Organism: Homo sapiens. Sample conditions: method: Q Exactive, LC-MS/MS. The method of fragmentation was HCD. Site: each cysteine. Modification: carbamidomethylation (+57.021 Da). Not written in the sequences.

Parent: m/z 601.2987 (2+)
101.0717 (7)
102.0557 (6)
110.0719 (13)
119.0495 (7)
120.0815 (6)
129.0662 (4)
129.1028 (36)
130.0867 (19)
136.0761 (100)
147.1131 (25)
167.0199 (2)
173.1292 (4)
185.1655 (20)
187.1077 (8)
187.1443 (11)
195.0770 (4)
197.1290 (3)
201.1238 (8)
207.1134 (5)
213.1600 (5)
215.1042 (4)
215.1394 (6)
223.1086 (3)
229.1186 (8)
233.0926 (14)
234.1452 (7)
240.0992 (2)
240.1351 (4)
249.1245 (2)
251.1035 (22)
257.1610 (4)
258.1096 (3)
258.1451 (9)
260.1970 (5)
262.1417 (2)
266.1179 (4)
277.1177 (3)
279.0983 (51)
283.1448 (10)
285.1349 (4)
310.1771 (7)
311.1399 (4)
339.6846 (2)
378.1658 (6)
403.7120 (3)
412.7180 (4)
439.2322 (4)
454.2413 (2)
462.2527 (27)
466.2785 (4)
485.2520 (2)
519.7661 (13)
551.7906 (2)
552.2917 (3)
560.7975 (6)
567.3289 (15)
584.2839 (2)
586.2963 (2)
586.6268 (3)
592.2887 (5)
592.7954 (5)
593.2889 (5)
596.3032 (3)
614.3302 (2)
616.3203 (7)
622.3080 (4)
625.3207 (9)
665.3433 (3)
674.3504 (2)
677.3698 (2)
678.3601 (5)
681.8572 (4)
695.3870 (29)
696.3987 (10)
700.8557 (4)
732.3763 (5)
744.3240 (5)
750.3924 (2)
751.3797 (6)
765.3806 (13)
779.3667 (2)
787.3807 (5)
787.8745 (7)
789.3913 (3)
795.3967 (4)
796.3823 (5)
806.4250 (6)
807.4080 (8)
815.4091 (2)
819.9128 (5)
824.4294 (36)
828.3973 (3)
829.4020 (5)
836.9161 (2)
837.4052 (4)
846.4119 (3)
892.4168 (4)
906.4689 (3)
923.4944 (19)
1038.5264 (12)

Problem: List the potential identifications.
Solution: YDVEQTRYK (99%)

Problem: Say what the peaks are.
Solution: 101.07 -> Q immonium; 102.06 -> E immonium; 129.10 -> y_1-H2O+; 130.09 -> y_1-NH3+; 136.08 -> Y immonium; 147.11 -> y_1+; 187.11 -> int(DV-CO); 201.12 -> int(VE-CO); 215.10 -> int(DV); 229.12 -> int(VE); 240.10 -> int(EQ-H2O); 251.10 -> a_2+; 258.11 -> int(EQ); 279.10 -> b_2+; 310.18 -> y_2+; 339.68 -> y_5-NH3++; 378.17 -> b_3+; 403.71 -> y_6-H2O++; 412.72 -> y_6++; 462.25 -> y_7++; 466.28 -> y_3+; 519.77 -> y_8++; 567.33 -> y_4+; 592.29 -> parent-H2O++; 592.80 -> parent-H2O++ isotope; 677.37 -> y_5-H2O+; 678.36 -> y_5-NH3+; 695.39 -> y_5+; 806.43 -> y_6-H2O+; 807.41 -> y_6-NH3+; 824.43 -> y_6+; 892.42 -> b_7+; 906.47 -> y_7-NH3+; 923.49 -> y_7+; 1038.53 -> y_8+